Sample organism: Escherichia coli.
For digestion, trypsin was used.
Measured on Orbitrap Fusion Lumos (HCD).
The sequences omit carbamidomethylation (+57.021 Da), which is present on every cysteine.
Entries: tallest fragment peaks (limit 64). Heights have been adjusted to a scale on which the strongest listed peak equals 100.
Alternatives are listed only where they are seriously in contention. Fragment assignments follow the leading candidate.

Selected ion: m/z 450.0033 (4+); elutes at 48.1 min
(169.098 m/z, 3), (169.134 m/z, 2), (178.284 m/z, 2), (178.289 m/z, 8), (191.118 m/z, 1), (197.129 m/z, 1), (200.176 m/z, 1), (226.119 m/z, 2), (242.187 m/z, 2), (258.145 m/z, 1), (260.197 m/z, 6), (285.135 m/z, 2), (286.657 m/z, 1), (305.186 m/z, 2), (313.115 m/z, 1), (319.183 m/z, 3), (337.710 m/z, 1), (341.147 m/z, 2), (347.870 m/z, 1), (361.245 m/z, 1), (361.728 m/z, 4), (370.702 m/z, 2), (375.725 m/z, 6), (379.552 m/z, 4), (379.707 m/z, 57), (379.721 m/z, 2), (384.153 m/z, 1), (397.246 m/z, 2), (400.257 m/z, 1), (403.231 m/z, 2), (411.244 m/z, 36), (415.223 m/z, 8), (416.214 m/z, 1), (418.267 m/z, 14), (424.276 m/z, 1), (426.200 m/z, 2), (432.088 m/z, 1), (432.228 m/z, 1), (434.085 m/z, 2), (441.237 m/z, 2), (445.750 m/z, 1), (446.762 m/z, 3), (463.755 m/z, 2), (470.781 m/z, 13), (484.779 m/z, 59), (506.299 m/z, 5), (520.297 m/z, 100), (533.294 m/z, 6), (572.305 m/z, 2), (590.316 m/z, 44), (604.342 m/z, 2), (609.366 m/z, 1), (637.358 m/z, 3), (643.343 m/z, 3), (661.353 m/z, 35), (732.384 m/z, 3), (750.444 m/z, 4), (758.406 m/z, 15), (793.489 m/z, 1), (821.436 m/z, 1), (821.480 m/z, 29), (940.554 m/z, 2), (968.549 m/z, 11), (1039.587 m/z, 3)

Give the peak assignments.
260.197 -> y2 +LK, 361.245 -> y3 +T, 418.267 -> y4 +G, 533.294 -> y5 +D, 590.316 -> y6 +G, 661.353 -> y7 +A, 758.406 -> y8 +P, 379.707 -> y8(2+), 415.223 -> y9(2+) +A, 285.135 -> b2 +FH, 441.237 -> b3 +R, 637.358 -> b5 +PV, 319.183 -> b5(2+), 750.444 -> b6 +I, 375.725 -> b6(2+), 821.480 -> b7 +A, 411.244 -> b7(2+), 968.549 -> b8 +F, 484.779 -> b8(2+), 1039.587 -> b9 +A, 520.297 -> b9(2+), 379.552 -> b10(3+) +P, 604.342 -> b11(2+) +A, 403.231 -> b11(3+), 242.187 -> y2-H2O, 400.257 -> y4-H2O, 258.145 -> y5-H2O(2+), 572.305 -> y6-H2O, 286.657 -> y6-H2O(2+), 643.343 -> y7-H2O, 370.702 -> y8-H2O(2+), 609.366 -> a5, 793.489 -> a7, 940.554 -> a8, 169.098 -> internal AP, 169.134 -> internal PV-CO, 197.129 -> internal PV, 226.119 -> internal PAG, 341.147 -> internal PAGD

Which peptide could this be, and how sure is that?
1. FHRPVIAFAPAGDGTLK - 99%

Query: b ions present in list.
b2, b3, b5, b6, b7, b8, b9, b10 and b11.

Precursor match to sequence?
Theoretical m/z 450.0006; mass error +6.0 ppm.

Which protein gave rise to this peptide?
Single-stranded-DNA-specific exonuclease RecJ (recJ, P21893), residues 381 to 397.

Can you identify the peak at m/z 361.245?
m/z 361.245 is identified as y3, representing the last 3 residues (TLK), charge 1+.